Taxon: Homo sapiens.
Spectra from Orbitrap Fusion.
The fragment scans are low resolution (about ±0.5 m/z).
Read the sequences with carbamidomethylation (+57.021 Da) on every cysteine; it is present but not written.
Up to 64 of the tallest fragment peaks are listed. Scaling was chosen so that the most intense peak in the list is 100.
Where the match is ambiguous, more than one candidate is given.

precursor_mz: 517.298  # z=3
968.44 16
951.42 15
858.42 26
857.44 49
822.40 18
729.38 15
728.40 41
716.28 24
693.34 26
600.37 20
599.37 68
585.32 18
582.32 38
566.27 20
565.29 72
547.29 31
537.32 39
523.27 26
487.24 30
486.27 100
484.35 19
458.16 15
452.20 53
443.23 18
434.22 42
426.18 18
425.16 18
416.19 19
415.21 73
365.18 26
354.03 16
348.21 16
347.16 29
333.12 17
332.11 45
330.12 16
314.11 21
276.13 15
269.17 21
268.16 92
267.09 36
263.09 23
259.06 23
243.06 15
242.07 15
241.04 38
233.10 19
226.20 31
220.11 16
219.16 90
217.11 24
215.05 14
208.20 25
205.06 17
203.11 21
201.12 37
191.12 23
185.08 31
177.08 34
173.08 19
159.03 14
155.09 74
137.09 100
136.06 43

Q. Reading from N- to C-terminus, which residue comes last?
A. K, that is, lysine.

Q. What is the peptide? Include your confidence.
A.
1) K[Label:13C(6)15N(2)]VESLQEEIAFLK[Label:13C(6)15N(2)]	firm

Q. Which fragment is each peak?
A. 486.27 y4; 137.09 y1-18; 268.16 y2; 219.16 b2-17; 155.09 y1; 415.21 y3; 565.29 b5; 599.37 y5; 452.20 b4; 857.44 y7; 434.22 b4-18; 728.40 y6; 547.29 b5-18; 487.24 y4 isotope; 347.16 b6(2+) or b3-18; 693.34 b6; 365.18 b3; 858.42 y7 isotope; 208.20 y3(2+) or a2; 600.37 y5 isotope; 566.27 b5 isotope; 416.19 y3 isotope; 484.35 y8-18(2+); 822.40 b7; 968.44 y8-17; 729.38 y6 isotope; 951.42 b8